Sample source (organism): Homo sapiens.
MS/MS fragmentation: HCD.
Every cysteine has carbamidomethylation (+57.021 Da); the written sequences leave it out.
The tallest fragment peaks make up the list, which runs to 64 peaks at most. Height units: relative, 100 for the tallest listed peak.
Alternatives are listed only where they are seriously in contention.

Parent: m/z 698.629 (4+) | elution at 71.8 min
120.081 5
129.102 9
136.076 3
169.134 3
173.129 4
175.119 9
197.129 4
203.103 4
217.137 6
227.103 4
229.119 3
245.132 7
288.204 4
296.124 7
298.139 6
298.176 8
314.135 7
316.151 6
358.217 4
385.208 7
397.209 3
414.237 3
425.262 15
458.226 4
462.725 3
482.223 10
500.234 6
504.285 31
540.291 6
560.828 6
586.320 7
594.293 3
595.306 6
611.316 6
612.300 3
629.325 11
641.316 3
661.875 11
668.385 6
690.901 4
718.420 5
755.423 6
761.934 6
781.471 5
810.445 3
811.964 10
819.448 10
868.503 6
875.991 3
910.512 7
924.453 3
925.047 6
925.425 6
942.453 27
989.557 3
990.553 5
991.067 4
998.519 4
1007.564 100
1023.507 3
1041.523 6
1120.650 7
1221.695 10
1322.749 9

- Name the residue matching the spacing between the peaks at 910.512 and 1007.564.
  The gap comes to 97.052. The residue that fits is proline (P), residue mass 97.053.

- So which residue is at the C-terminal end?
  R (arginine).

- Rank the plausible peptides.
  (+43.01)-KLEGSAPTDVLDSLTTIPELKDHLR, probability 0.99

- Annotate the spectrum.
  175.119 y1, 288.204 y2, 425.262 y3, 540.291 y4, 668.385 y5, 781.471 y6, 910.512 y7, 1007.564 y8, 504.285 y8^2, 1120.650 y9, 560.828 y9^2, 1221.695 y10, 1322.749 y11, 661.875 y11^2, 718.420 y12^2, 761.934 y13^2, 819.448 y14^2, 875.991 y15^2, 414.237 b3, 629.325 b6, 942.453 b9, 1041.523 b10, 989.557 y8-H2O, 810.445 y14-H2O^2, 397.209 b3-NH3, 611.316 b6-H2O, 612.300 b6-NH3, 924.453 b9-H2O, 925.425 b9-NH3, 462.725 b9-H2O^2, 1023.507 b10-H2O, 203.103 internal TT, 227.103 internal PE, 229.119 internal LD, 296.124 internal PTD-H2O, 298.139 internal TDV-H2O, 314.135 internal PTD, 316.151 internal TDV, 641.316 internal PTDVLD

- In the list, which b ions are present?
  b3, b6, b9 and b10.

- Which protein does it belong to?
  Fermitin family homolog 3 (FERMT3, Q86UX7), residues 333 to 357.

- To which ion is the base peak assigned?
  The peak at m/z 1007.564 is the ion y8, which here means the last 8 residues (PELKDHLR), charge 1+.